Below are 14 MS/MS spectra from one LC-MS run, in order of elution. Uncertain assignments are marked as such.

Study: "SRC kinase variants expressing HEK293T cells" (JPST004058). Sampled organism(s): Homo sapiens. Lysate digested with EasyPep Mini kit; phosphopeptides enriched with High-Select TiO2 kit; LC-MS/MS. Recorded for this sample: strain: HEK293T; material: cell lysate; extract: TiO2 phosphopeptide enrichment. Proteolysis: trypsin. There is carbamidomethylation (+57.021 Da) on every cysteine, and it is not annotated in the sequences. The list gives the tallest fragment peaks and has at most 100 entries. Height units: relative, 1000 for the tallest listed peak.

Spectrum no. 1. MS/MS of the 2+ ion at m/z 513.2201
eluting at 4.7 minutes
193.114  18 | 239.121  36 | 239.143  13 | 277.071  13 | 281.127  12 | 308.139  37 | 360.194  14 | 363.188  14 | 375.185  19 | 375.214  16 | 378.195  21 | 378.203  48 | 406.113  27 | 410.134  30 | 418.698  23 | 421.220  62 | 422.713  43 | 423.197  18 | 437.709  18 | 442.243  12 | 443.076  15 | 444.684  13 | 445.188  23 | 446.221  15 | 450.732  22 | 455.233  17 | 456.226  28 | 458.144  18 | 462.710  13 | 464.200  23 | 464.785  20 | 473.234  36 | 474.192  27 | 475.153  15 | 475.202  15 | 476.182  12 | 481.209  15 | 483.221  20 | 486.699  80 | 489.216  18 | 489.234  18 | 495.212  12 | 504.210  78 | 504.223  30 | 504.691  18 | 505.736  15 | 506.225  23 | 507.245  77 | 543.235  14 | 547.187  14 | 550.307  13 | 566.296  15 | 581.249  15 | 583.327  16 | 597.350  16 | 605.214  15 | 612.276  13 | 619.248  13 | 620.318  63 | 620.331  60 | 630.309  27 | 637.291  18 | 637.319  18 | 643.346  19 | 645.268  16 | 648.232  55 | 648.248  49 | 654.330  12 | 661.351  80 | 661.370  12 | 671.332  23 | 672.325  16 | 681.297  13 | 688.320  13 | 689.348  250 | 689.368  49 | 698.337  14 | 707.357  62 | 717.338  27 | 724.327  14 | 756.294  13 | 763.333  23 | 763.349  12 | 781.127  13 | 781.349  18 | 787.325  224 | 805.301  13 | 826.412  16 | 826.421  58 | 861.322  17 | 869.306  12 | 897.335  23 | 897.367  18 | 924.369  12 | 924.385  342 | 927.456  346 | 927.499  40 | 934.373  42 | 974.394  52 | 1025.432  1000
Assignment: T[Phospho]HSIESSGK
Confidence: moderate, 70%
Other possibilities: THS[Phospho]IESSGK [very weak, 30%]
Labelled peaks, assuming the first:
m/z 308.139: b3-H3PO4+
m/z 360.194: y4-H2O+
m/z 378.195: y4+
m/z 406.113: b3+
m/z 421.220: b4-H3PO4+
m/z 422.713: y8++
m/z 489.234: y5-H2O+
m/z 504.210: precursor-H2O++
m/z 507.245: y5+
m/z 620.331: y6+
m/z 637.291: b6-H3PO4+
m/z 648.232: b5+
m/z 689.348: y7-H2O+
m/z 707.357: y7+
m/z 724.327: b7-H3PO4+
m/z 781.349: b8-H3PO4+
m/z 826.412: y8-H2O+
m/z 861.322: b8-H2O+
m/z 1025.432: precursor+

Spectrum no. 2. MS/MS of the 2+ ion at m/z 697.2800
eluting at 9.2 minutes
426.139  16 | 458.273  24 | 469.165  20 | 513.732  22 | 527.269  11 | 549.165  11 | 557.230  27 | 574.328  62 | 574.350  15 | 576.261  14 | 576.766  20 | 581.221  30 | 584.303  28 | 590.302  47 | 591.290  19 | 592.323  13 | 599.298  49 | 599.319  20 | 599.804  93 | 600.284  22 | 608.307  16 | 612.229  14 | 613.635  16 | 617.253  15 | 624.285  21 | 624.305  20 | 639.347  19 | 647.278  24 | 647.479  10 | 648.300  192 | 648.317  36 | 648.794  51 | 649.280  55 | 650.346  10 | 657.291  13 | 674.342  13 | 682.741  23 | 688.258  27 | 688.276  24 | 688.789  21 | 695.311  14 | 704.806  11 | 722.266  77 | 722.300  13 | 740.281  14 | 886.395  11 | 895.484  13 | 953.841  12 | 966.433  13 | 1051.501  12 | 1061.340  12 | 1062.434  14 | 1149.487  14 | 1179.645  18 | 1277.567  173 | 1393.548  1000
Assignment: GSS[Phospho]RQGS[Phospho]PGSVSK
Confidence: weak, 60%
Other possibilities: GS[Phospho]SRQGS[Phospho]PGSVSK [very weak, 10%]; GSS[Phospho]RQGSPGS[Phospho]VSK [very weak, 5%]; something else [very weak, 25%]
Labelled peaks, assuming the first:
m/z 574.328: y6+
m/z 576.261: y11-H3PO4++
m/z 576.766: y11-H3PO4++ isotope
m/z 648.300: precursor-H3PO4++
m/z 688.276: precursor-H2O++
m/z 722.266: b7-H3PO4+
m/z 1061.340: b10+
m/z 1062.434: b11-H3PO4+
m/z 1149.487: b12-H3PO4+
m/z 1393.548: precursor+

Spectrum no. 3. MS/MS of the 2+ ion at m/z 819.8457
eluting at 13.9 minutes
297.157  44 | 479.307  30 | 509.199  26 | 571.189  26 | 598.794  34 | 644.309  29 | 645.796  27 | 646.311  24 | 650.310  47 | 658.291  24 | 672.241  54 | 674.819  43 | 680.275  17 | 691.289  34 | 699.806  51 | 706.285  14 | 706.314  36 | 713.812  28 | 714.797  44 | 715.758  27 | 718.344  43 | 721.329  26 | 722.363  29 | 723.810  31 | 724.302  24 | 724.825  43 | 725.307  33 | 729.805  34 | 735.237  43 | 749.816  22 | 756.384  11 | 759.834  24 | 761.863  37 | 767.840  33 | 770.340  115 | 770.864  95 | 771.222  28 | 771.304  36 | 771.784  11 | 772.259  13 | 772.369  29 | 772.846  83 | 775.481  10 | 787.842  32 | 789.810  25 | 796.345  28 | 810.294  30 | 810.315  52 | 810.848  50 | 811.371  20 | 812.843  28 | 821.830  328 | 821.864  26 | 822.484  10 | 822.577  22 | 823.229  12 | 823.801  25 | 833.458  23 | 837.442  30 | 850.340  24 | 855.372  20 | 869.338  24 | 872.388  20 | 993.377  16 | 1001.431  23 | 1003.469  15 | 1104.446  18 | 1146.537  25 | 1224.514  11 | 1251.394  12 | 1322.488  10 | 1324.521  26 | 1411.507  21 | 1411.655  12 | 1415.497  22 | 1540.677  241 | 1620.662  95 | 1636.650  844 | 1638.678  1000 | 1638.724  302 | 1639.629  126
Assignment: RPPKS[Phospho]PEEEGQMSS
Confidence: strong, 90%
Other possibilities: -
Residues the ladder does not order: R1-K4, P6-E7, G10-Q11
Labelled peaks:
m/z 479.307: b4+
m/z 509.199: y5+
m/z 646.311: b5+
m/z 658.291: b11++
m/z 674.819: b12-H3PO4++
m/z 714.797: b12-H2O++
m/z 718.344: b13-H3PO4++
m/z 723.810: b12++
m/z 770.864: precursor-H3PO4++
m/z 810.848: precursor-H2O++
m/z 855.372: b7-NH3+
m/z 872.388: b7+
m/z 993.377: y9+
m/z 1001.431: b8+
m/z 1638.678: precursor+

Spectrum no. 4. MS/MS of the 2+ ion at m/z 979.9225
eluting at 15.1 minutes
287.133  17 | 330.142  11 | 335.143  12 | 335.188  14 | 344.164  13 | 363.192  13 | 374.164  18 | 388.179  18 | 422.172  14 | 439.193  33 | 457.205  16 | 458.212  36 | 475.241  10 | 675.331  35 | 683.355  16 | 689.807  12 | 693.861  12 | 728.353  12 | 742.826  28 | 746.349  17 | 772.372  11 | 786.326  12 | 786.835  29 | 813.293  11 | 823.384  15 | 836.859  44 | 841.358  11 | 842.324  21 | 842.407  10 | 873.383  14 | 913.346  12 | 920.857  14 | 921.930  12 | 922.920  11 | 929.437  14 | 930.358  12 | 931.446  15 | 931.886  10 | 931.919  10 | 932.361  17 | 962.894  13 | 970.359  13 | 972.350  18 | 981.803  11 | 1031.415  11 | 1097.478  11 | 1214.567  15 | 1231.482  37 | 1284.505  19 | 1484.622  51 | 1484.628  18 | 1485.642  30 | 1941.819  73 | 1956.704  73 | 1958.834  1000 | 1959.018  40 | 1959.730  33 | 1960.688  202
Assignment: TNATSPGVNSSTS[Phospho]PQSTDK
Confidence: moderate, 80%
Other possibilities: something else [very weak, 20%]
Labelled peaks:
m/z 287.133: b3+
m/z 363.192: y3+
m/z 388.179: b4+
m/z 457.205: b5-H2O+
m/z 675.331: y6+
m/z 728.353: b8+
m/z 742.826: y14++
m/z 786.326: y15++
m/z 823.384: y17-H3PO4++
m/z 836.859: y16++
m/z 842.324: y7+
m/z 842.407: b9+
m/z 929.437: b10+
m/z 1231.482: y11+
m/z 1284.505: b13+
m/z 1484.628: y14+
m/z 1485.642: y14+ isotope
m/z 1958.834: precursor+

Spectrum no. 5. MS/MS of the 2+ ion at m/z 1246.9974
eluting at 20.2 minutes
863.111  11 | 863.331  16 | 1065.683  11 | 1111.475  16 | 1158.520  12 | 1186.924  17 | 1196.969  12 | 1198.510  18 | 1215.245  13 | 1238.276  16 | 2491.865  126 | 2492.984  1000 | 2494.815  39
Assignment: TLRES[Phospho]DSAEGDEAES[Phospho]PEQQVR
Confidence: very weak, 25%
Other possibilities: TLRESDS[Phospho]AEGDEAES[Phospho]PEQQVR [very weak, 20%]; T[Phospho]LRESDSAEGDEAES[Phospho]PEQQVR [very weak, 10%]; something else [weak, 45%]
Labelled peaks, assuming the first:
m/z 2492.984: precursor+

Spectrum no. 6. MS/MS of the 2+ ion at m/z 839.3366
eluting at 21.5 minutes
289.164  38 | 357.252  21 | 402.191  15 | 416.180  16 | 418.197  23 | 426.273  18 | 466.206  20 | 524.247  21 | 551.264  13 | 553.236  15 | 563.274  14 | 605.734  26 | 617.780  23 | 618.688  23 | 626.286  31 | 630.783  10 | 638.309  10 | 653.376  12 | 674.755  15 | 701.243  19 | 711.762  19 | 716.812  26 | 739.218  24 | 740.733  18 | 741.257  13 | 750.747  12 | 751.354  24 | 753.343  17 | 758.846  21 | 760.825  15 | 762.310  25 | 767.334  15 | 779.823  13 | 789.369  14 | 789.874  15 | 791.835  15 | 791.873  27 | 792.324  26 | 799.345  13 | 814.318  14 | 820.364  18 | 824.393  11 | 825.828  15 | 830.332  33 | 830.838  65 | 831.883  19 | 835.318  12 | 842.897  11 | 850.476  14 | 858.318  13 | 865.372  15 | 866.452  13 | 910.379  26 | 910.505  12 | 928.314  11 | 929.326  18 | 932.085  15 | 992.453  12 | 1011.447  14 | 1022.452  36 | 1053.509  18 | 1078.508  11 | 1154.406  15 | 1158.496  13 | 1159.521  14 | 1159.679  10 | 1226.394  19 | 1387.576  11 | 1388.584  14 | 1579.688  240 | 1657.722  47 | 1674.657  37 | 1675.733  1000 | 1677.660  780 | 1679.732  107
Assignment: SLECRS[Phospho]DPES[Phospho]PIK
Confidence: moderate, 65%
Other possibilities: S[Phospho]LECRSDPES[Phospho]PIK [very weak, 25%]
Labelled peaks, assuming the first:
m/z 357.252: y3+
m/z 426.273: y4-H3PO4+
m/z 524.247: y4+
m/z 674.755: y10++
m/z 830.332: precursor-H2O++
m/z 830.838: precursor-H2O++ isotope
m/z 865.372: y7+
m/z 928.314: b7+
m/z 1154.406: b9+
m/z 1677.660: precursor+

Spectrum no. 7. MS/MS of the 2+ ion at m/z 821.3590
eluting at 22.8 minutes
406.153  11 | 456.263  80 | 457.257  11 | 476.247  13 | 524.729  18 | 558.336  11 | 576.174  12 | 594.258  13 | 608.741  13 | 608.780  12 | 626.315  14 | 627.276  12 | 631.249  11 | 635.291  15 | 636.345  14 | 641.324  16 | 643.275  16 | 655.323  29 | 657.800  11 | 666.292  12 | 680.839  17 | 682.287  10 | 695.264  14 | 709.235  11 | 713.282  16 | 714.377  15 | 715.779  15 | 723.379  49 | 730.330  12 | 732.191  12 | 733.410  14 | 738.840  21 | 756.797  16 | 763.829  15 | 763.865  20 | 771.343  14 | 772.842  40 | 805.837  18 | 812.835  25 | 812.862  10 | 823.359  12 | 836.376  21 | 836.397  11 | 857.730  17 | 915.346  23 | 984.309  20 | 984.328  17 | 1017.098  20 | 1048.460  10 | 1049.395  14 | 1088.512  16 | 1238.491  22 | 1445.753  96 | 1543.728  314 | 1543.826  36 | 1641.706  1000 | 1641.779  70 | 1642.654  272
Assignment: LVDVS[Phospho]PDRGS[Phospho]PPSR
Confidence: strong, 85%
Other possibilities: something else [very weak, 15%]
Residues the ladder does not order: L1-S5, P6-D7, R8-S10, P11-R14
Labelled peaks:
m/z 456.263: y4+
m/z 524.729: y9++
m/z 594.258: b5+
m/z 608.780: y11-H3PO4++
m/z 666.292: y12-H3PO4++
m/z 812.835: precursor-NH3++
m/z 836.376: y7+
m/z 1048.460: y9+
m/z 1641.706: precursor+

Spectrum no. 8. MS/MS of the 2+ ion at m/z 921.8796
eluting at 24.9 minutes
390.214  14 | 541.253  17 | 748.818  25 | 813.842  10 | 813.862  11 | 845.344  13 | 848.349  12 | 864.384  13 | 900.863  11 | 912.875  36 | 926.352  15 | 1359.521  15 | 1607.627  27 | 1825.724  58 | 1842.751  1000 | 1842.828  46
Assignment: FAQHGTFEY[Phospho]EYSQR
Confidence: weak, 60%
Other possibilities: FAQHGTFEYEY[Phospho]SQR [very weak, 20%]; FAQHGT[Phospho]FEYEYSQR [very weak, 5%]; something else [very weak, 15%]
Labelled peaks, assuming the first:
m/z 390.214: y3+
m/z 541.253: b5+
m/z 848.349: y13++
m/z 912.875: precursor-H2O++
m/z 1359.521: y10+
m/z 1607.627: y12-NH3+
m/z 1842.751: precursor+

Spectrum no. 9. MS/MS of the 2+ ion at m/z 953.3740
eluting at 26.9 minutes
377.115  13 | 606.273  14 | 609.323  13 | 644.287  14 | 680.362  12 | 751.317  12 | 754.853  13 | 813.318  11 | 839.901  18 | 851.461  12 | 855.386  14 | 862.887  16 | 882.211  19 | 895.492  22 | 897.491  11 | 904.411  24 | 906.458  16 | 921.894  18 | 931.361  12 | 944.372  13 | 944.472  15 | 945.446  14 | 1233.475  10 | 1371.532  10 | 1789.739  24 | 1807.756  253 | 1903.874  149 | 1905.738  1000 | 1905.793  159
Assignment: TRTSS[Phospho]EAS[Phospho]MDAAYLDK
Confidence: very weak, 20%
Other possibilities: TRTS[Phospho]SEAS[Phospho]MDAAYLDK [very weak, 20%]; TRT[Phospho]SSEAS[Phospho]MDAAYLDK [very weak, 10%]; T[Phospho]RTSSEAS[Phospho]MDAAYLDK [very weak, 10%]; something else [weak, 40%]
Labelled peaks, assuming the first:
m/z 609.323: y5+
m/z 680.362: y6+
m/z 813.318: b7+
m/z 944.372: precursor-H2O++
m/z 1905.738: precursor+

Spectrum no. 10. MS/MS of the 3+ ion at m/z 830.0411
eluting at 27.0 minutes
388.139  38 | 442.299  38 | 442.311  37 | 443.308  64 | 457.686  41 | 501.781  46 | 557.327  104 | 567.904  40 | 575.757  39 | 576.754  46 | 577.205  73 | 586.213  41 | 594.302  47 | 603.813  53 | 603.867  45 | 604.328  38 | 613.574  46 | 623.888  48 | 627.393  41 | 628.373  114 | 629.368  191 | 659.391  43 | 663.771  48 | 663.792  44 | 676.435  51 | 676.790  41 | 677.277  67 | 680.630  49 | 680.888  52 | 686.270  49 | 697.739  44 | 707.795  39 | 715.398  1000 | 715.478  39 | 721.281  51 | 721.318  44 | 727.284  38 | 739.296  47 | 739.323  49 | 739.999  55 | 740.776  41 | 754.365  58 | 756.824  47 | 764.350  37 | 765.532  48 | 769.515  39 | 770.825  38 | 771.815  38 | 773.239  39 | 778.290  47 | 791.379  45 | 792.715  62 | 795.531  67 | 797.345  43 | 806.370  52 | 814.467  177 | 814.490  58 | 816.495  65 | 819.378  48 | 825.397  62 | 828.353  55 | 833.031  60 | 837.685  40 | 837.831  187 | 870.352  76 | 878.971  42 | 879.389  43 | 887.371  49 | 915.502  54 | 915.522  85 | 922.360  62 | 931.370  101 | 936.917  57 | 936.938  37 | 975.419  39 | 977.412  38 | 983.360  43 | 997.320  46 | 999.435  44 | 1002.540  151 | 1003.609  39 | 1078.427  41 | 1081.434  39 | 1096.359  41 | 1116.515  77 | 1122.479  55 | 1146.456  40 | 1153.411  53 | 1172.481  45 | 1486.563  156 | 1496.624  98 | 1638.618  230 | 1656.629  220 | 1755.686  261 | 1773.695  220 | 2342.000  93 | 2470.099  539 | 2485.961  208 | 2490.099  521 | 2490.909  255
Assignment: EEETKTS[Phospho]NGDLSDSTVSADPVVK
Confidence: weak, 40%
Other possibilities: EEET[Phospho]KTSNGDLSDSTVSADPVVK [very weak, 30%]; EEETKT[Phospho]SNGDLSDSTVSADPVVK [very weak, 25%]
Labelled peaks, assuming the first:
m/z 388.139: b3+
m/z 442.299: y4+
m/z 501.781: y10++
m/z 557.327: y5+
m/z 577.205: b10-H2O++
m/z 586.213: b10++
m/z 594.302: y12-NH3++
m/z 628.373: y6+
m/z 677.277: b12-H2O++
m/z 686.270: b12++
m/z 715.398: y7+
m/z 778.290: b14-H2O++
m/z 814.467: y8+
m/z 837.831: b15++
m/z 887.371: b16++
m/z 915.522: y9+
m/z 922.360: b17-NH3++
m/z 1002.540: y10+
m/z 1153.411: b10-H2O+
m/z 1486.563: b13+
m/z 1656.629: b15-H2O+
m/z 1755.686: b16-H2O+
m/z 1773.695: b16+
m/z 2342.000: b22+

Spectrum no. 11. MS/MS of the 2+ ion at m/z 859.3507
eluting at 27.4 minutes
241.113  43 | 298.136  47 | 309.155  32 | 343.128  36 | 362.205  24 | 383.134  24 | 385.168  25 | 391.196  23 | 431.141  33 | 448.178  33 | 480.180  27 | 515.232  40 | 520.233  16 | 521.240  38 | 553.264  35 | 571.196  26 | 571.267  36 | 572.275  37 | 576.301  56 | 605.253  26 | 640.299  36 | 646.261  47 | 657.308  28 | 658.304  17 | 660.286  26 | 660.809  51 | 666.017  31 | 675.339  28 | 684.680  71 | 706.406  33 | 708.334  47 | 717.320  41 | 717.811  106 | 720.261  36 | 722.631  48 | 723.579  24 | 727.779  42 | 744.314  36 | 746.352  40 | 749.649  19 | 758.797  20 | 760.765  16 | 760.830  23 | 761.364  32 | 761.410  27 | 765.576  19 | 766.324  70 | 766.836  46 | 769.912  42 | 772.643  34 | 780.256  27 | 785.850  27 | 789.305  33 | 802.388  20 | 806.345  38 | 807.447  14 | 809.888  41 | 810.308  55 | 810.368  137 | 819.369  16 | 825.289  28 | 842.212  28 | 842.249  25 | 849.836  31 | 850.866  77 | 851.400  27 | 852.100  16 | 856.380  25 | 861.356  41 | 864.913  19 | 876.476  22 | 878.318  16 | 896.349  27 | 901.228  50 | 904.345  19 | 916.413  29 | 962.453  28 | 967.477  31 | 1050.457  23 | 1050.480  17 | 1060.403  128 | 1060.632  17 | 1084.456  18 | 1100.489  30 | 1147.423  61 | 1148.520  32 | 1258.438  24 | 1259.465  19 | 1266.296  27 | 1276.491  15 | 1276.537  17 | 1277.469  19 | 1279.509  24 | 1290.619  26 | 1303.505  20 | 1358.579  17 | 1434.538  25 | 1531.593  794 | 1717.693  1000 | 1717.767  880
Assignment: VSPASESPFS[Phospho]EEESR
Confidence: strong, 95%
Other possibilities: -
Residues the ladder does not order: V1-S2, A4-S5, P8-E11, E13-R15
Labelled peaks:
m/z 385.168: internal PASE
m/z 391.196: y3+
m/z 520.233: y4+
m/z 553.264: b6-H2O+
m/z 571.267: b6+
m/z 640.299: b7-H2O+
m/z 658.304: b7+
m/z 717.320: y13-H3PO4++
m/z 760.830: y14-H3PO4++
m/z 810.368: precursor-H3PO4++
m/z 1060.403: y8+
m/z 1100.489: b11-H3PO4+
m/z 1147.423: y9+
m/z 1258.438: y10-H2O+
m/z 1259.465: y10-NH3+
m/z 1276.491: y10+
m/z 1358.579: b13-H3PO4+
m/z 1434.538: y12+
m/z 1531.593: y13+
m/z 1717.693: precursor+

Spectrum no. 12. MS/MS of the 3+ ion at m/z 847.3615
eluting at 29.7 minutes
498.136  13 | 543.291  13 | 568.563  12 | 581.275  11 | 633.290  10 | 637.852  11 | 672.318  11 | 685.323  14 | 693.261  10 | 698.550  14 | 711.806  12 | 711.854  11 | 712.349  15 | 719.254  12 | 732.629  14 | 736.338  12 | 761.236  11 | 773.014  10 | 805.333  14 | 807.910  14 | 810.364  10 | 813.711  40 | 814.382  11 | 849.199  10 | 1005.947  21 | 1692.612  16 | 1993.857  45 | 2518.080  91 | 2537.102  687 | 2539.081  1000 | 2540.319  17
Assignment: KPGDGEVS[Phospho]PSTEDAPFQHS[Phospho]PLGK
Confidence: weak, 40%
Other possibilities: KPGDGEVSPS[Phospho]TEDAPFQHS[Phospho]PLGK [very weak, 10%]; KPGDGEVSPST[Phospho]EDAPFQHS[Phospho]PLGK [very weak, 5%]; something else [weak, 45%]
Labelled peaks, assuming the first:
m/z 581.275: y5+

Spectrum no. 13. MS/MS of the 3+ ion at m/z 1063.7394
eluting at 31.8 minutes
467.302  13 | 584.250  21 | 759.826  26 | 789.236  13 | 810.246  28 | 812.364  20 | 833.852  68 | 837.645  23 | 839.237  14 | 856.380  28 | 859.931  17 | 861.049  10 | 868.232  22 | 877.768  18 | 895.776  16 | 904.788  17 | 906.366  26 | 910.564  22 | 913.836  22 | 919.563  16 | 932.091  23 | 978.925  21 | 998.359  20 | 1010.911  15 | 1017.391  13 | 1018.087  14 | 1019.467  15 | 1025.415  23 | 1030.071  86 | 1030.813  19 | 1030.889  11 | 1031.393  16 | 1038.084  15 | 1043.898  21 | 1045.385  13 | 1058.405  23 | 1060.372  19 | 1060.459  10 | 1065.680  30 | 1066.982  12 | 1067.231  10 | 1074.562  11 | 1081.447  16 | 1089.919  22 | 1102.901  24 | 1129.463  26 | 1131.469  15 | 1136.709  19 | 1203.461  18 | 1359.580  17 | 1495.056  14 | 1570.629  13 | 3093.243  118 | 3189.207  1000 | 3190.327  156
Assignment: SIDTES[Phospho]QGSSHFS[Phospho]PPDDIGSAESNCNYK
Confidence: very weak, 15%
Other possibilities: SIDT[Phospho]ESQGSSHFS[Phospho]PPDDIGSAESNCNYK [very weak, 10%]; SIDTESQGS[Phospho]SHFS[Phospho]PPDDIGSAESNCNYK [very weak, 10%]; SIDTESQGSS[Phospho]HFS[Phospho]PPDDIGSAESNCNYK [very weak, 10%]; something else [weak, 55%]
Labelled peaks, assuming the first:
m/z 584.250: y4+
m/z 833.852: y15++
m/z 1030.889: b18++
m/z 1031.393: b18++ isotope
m/z 1102.901: b20++
m/z 1129.463: y10+
m/z 1495.056: y26++
m/z 3189.207: precursor+

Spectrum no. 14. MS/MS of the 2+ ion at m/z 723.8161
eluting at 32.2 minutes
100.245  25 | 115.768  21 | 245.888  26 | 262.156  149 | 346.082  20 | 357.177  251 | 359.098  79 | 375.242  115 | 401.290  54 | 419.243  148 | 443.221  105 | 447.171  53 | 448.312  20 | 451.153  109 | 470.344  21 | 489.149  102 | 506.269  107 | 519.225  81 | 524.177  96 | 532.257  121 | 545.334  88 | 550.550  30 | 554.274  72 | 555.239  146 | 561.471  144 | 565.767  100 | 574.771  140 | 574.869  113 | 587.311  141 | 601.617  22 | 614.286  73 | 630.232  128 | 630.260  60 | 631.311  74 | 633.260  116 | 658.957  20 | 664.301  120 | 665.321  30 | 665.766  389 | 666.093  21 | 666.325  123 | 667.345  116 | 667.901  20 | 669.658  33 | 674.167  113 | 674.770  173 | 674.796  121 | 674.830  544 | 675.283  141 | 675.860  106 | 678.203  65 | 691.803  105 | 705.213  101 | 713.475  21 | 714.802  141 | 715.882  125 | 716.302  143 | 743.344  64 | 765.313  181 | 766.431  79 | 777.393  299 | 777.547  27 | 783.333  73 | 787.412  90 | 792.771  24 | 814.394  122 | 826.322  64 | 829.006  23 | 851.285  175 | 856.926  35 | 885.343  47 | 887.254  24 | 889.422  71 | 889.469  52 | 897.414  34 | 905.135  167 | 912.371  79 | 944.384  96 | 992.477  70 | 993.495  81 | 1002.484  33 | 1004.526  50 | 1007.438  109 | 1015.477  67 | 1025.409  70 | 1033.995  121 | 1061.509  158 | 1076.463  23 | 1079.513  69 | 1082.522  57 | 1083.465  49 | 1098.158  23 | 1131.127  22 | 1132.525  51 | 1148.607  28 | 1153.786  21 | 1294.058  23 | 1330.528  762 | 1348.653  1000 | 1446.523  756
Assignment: SLS[Phospho]SSQLECLSR
Confidence: moderate, 70%
Other possibilities: SLSS[Phospho]SQLECLSR [very weak, 25%]
Labelled peaks, assuming the first:
m/z 357.177: b4-H3PO4+
m/z 375.242: y3+
m/z 524.177: b5-H2O+
m/z 574.771: y10-H3PO4++
m/z 631.311: y11-H3PO4++
m/z 664.301: y5+
m/z 674.830: precursor-H3PO4++
m/z 714.802: precursor-H2O++
m/z 765.313: b7-H2O+
m/z 777.393: y6+
m/z 783.333: b7+
m/z 814.394: b8-H3PO4+
m/z 912.371: b8+
m/z 992.477: y8+
m/z 1061.509: y9-H2O+
m/z 1079.513: y9+